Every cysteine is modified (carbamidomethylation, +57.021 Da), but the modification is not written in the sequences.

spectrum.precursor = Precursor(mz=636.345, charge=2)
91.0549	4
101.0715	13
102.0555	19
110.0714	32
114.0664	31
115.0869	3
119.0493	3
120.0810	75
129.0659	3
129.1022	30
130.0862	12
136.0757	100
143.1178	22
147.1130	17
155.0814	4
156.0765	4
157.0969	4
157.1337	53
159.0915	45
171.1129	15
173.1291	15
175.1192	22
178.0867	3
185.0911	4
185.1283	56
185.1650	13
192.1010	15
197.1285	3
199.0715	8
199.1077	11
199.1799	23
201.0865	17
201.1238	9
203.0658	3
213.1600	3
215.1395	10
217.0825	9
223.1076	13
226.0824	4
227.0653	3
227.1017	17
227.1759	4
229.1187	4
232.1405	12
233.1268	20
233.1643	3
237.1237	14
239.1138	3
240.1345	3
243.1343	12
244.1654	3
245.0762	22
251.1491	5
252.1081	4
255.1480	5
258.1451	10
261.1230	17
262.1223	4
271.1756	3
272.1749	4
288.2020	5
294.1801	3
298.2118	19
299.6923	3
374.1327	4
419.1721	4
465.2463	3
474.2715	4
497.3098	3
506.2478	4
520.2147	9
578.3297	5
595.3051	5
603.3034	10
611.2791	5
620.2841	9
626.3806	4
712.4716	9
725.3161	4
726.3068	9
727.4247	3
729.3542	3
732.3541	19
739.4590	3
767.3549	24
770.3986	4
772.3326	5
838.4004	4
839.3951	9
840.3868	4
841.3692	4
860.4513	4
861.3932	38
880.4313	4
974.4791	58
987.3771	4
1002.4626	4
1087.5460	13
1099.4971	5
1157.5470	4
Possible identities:
1. ALILEEERVEA	99%
PTMs: none | Molecular formula: C55H94N14O20 | Calculated mass: 1270.6769 Da | Share of listed intensity explained: 25% | Cleavages seen: 6 of 10 | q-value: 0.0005 | Measured neutral mass: 1270.675 Da | Residues the ladder does not order: A1-L2, R8-A11
Annotation: 974.4791 = y8, 185.1283 = b2, 157.1337 = a2, 861.3932 = y7, 298.2118 = b3, 102.0555 = E immonium, 732.3541 = y6, 201.0865 = y2-H2O, 1087.5460 = y9, 603.3034 = y5, 474.2715 = y4

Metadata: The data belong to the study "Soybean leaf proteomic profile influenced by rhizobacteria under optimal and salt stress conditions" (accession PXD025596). Organism(s): Glycine max. Leaf protein extracted with a plant total protein kit after methanol/acetone washes, tryptic digestion, shotgun LC-MS/MS on Orbitrap, Mascot search against soybean RefSeq. Experimental condition: material: leaf; setting: growth chamber, vermiculite; time: 28 days after planting. enzyme=trypsin. The instrument used was Q Exactive HF.